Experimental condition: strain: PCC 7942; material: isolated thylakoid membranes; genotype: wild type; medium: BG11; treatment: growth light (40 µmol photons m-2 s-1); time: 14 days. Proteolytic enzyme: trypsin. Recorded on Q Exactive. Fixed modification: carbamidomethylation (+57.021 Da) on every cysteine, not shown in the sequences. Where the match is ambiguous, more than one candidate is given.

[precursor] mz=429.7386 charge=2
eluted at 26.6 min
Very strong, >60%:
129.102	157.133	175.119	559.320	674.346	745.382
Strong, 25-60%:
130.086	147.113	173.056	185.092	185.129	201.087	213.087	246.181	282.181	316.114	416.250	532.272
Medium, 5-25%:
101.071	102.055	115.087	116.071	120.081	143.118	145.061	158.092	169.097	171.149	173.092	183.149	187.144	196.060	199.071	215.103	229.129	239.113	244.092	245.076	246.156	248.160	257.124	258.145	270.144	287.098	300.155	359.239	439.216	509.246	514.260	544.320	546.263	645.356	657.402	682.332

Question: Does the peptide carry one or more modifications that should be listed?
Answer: No reportable modification.

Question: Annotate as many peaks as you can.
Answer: y1 +R at 175.119; y2 +A at 246.156; y3 +I at 359.239; y5 +EA at 559.320; y6 +D at 674.346; y7 +A at 745.382; b2 +LA at 185.129; b3 +D at 300.155; y1-NH3 at 158.092; y2-NH3 at 229.129; a2 at 157.133; int. ADE at 316.114; immonium E at 102.055

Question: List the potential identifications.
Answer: LADEAIAR (99%)

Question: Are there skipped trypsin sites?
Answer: No missed sites.

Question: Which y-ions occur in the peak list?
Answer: y1, y2, y3, y5, y6 and y7.

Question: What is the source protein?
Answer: Aminopeptidase N (Synpcc7942_1136, Q31P53), residues 819 to 826.

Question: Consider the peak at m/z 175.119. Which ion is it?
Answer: The peak at m/z 175.119 is the ion y1, which here means the last residue (R), charge 1+.